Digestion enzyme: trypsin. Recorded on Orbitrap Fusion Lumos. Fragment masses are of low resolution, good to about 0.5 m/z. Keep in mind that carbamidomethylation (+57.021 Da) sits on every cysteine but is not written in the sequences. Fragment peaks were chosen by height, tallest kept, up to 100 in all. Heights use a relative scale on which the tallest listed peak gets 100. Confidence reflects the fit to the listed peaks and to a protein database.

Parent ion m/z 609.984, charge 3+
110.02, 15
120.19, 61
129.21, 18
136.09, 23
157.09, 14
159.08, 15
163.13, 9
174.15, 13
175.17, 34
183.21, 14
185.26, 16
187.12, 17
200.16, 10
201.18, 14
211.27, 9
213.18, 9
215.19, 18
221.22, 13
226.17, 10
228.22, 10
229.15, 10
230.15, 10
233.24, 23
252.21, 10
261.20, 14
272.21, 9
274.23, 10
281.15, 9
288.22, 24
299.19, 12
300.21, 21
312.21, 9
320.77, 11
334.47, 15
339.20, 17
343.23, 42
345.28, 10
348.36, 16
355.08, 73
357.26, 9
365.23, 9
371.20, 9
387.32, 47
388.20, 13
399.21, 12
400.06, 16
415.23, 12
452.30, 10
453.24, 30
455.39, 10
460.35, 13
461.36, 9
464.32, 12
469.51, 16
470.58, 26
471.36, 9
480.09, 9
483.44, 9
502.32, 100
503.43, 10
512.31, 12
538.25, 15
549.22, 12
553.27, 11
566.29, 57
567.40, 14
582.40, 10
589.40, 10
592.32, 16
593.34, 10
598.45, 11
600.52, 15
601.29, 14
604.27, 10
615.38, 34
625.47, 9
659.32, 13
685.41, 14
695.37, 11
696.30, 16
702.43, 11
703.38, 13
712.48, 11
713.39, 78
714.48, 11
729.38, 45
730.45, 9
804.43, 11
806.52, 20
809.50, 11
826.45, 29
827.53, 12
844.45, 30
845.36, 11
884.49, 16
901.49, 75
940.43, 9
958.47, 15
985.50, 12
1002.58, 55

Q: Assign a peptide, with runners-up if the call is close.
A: NSHNLFLTGDNLDVLR
Reliability: very strong

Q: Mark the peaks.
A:
175.17: y1
288.22: y2
387.32: y3
502.32: y4
615.38: y5
729.38: y6
844.45: y7
901.49: y8
1002.58: y9
339.20: b3
453.24: b4
566.29: b5
713.39: b6
826.45: b7
464.32: b8++
157.09: y1-H2O
695.37: b6-H2O
696.30: b6-NH3
174.15: a2
110.02: H immonium
120.19: F immonium
388.20: y3 13C
503.43: y4 13C
567.40: b5 13C
714.48: b6 13C
730.45: y6 13C
845.36: y7 13C